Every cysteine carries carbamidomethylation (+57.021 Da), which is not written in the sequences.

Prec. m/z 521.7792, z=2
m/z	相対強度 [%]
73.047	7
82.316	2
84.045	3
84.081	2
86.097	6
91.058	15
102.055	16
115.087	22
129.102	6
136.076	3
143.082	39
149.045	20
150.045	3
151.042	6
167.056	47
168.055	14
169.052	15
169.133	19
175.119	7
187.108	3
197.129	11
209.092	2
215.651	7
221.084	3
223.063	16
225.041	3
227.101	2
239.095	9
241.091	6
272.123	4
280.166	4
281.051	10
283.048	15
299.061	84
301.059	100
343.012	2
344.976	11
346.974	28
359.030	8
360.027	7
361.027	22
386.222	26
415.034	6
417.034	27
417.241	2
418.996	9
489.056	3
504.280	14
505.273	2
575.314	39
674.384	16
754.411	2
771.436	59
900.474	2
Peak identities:
| m/z | ion |
|---|---|
| 175.119 | y_1 |
| 417.241 | y_3 |
| 504.280 | y_4 |
| 575.314 | y_5 |
| 674.384 | y_6 |
| 771.436 | y_7 |
| 386.222 | y_7 2+ |
| 900.474 | y_8 |
| 143.082 | b_2 |
| 272.123 | b_3 |
| 754.411 | y_7-NH3 |
| 115.087 | a_2 |
| 84.045 | Imm-E-H2O |
| 86.097 | Imm-L/I |
| 102.055 | Imm-E |
Proposed sequence: AAEPVASLER
ID confidence: 99%
Other candidates: nothing close
Elemental formula: C44H75N13O16 | Calculated mass: 1041.5455 Da | Error: -1.6 ppm | Intensity explained: 32% | Cleavages seen: 7 of 9 | Order not shown by the fragments: L8-E9

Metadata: Conditions of this sample: organism: biofilm bacterial community (Sphingomonas, Caulobacter, Acidovorax); material: biofilm scraped from pool wall; setting: storage pool for radioactive materials in a nuclear facility. The peptides result from digestion with trypsin. MS/MS acquired on Q Exactive HF.